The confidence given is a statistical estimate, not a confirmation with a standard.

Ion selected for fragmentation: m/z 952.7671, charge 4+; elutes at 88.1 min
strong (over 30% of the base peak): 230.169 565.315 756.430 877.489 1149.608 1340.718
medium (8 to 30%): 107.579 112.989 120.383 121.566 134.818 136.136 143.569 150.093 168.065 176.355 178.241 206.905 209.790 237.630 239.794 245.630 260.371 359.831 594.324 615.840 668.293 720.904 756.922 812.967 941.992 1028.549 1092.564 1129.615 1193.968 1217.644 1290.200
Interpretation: (tmt)-ENK(tmt)PSDTPLALESTNTEK(tmt)ETSLEETK(tmt) (very likely, 90%)
Elemental formula: C152[13C]16H279N35[15N]4O59 | Error: -1.5 ppm | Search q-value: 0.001
Labelled peaks: 230.169 (cleaved tag), 565.315 (b_6++), 615.840 (b_7++), 720.904 (b_9++), 756.430 (b_10++), 812.967 (b_11++), 877.489 (b_12++), 1028.549 (b_15++), 1092.564 (y_15++), 1129.615 (b_6)

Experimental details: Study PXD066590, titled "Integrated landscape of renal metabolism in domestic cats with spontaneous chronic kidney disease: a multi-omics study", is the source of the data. The sample material stems from Felis catus. Sample details: material: kidney cortex. Proteolysis was carried out with trypsin. What were the spectra measured on? Orbitrap Fusion Lumos.